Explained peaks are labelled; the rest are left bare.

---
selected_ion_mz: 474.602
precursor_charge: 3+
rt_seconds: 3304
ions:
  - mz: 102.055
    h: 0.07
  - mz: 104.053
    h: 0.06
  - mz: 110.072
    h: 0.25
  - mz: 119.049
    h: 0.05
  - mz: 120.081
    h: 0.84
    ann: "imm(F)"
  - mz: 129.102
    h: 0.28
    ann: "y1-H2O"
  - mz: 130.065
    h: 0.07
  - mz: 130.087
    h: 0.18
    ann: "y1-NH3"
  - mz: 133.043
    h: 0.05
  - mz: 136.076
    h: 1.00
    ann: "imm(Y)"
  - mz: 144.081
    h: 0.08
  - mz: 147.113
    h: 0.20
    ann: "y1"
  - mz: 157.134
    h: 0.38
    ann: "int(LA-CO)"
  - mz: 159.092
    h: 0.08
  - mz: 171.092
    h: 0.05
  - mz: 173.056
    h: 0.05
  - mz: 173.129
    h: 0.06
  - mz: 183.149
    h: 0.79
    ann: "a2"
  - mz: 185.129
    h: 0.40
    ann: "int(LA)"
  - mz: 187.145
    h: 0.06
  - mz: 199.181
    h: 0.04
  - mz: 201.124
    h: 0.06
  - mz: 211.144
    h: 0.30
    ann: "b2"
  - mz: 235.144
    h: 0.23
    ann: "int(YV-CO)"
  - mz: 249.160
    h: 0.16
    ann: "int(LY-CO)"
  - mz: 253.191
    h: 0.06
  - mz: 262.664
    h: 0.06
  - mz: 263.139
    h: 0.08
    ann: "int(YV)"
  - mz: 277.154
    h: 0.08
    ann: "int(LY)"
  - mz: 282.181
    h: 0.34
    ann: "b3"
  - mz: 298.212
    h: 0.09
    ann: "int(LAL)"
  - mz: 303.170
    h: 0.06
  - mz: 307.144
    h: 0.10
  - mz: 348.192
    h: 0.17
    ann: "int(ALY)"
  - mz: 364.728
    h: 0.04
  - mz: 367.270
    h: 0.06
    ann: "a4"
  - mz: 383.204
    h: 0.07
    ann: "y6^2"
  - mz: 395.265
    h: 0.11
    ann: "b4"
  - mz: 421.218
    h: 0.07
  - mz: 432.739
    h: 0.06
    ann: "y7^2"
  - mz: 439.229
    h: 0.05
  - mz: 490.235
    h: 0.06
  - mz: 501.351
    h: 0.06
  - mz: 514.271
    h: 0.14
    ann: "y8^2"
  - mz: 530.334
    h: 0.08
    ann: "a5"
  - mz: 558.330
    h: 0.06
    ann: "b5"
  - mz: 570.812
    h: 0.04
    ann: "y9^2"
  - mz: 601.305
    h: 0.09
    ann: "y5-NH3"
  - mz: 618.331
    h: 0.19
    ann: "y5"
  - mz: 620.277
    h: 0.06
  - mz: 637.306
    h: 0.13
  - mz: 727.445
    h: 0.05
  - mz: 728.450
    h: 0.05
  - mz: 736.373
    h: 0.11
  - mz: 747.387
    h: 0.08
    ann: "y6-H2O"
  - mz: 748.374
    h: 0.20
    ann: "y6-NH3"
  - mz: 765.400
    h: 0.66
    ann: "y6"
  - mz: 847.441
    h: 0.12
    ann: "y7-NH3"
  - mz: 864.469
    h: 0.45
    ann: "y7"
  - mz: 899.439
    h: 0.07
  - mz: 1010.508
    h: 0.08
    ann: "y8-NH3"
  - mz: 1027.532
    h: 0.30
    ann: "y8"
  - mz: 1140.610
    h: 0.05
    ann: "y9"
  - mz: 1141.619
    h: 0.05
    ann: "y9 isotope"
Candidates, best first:
#1 PLALYVFSRNNK (99%)
Modifications: none | Chemical formula: C66H104N18O17 | Calculated mass: 1420.7827 Da | Backbone bonds with an ion: 7 of 11 | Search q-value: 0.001 | Residues whose order the peaks leave open: P1-L2, S8-N11

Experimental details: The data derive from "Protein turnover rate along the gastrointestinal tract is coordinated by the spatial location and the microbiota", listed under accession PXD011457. The material is from Mus musculus. Sample details: fraction: SAX fraction pH 3. The sample was digested using trypsin. Spectra were acquired by HCD fragmentation.